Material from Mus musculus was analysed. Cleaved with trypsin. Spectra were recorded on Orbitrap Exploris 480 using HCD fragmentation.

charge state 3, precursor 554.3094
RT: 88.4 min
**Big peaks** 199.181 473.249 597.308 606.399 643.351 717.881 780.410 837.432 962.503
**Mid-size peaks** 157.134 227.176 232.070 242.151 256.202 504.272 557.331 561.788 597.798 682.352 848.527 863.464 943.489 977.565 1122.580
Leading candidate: LLAGLADGLGHAVPNSR, very strong
Molecular formula: C72H121N23O22
Share of listed intensity explained: 68%
Backbone bonds with an ion: 9 of 16
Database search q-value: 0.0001
Source protein: Large ribosomal subunit protein mL50 (Mrpl50, Q8VDT9)
Position in protein: 101-117
Neutral mass: 1659.906 Da
Residues the ladder does not order: G4-L5, G8-L9, A12-V13, P14-R17
Labelled peaks: y4 at 473.249; a2 at 199.181; y8 at 837.432; y6 at 643.351; y15^2+ at 717.881; y12^2+ at 597.308; y7 at 780.410; b2 at 227.176; internal-LAG at 242.151; y14^2+ at 682.352; y11^2+ at 561.788; y11 at 1122.580; y10^2+ at 504.272